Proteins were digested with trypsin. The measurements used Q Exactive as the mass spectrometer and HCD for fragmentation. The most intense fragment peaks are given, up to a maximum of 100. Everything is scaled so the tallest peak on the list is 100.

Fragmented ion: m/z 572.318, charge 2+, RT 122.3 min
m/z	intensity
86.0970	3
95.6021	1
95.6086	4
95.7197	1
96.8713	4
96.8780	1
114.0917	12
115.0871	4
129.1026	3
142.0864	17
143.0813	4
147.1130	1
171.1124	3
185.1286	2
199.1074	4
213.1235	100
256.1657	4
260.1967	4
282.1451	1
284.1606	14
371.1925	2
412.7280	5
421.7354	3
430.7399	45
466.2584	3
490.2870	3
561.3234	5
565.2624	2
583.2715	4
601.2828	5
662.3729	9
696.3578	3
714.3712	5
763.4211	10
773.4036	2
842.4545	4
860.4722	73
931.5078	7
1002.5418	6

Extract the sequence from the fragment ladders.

The precursor at m/z 572.318 with charge 2+ has a neutral mass of 1142.621 Da.

Start at 19.018 (water plus a proton) and follow the y series from the C-terminus:
y1 147.1130: +128.0952 = K
y2 260.1967: +113.0837 = L/I
y4 490.2870: +230.0903 = a gap that may be E + T, or M + V (this step gives no order)
y5 561.3234: +71.0364 = A
y6 662.3729: +101.0495 = T
y7 763.4211: +101.0482 = T
y8 860.4722: +97.0511 = P
y9 931.5078: +71.0356 = A
y10 1002.5418: +71.0340 = A
Last y ion to whole peptide (MH+): 141.09 = V with the terminal +42.01

The b ladder begins at 1.007 (a proton) and is read from the N-terminus:
b1 142.0864: +141.0791 = V with the terminal +42.01
b2 213.1235: +71.0371 = A
b3 284.1606: +71.0371 = A

The steps fix (+42.01)-VAAPTTA[230.0903 Da]LK, where a mass stands for residues that they leave open. I and L are not distinguished.

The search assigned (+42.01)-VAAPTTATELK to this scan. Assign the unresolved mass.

TE weighs 230.090, for the gap of 230.0903.
Calculated mass 1142.618 Da; observed 1142.621 Da.

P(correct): 0.99
Identified fragments:
ion	m/z
L/I immonium	86.10
a1	114.09
int AA-CO	115.09
y1-H2O	129.10
b1	142.09
int AA	143.08
y1	147.11
int PT-CO	171.11
a2	185.13
int PT	199.11
b2	213.12
a3	256.17
y2	260.20
b3	284.16
int APTT	371.19
y8-H2O++	421.74
y8++	430.74
y9++	466.26
y4	490.29
y5	561.32
int PTTATE	601.28
y6	662.37
y7	763.42
y8-H2O	842.45
y8	860.47
y9	931.51
y10	1002.54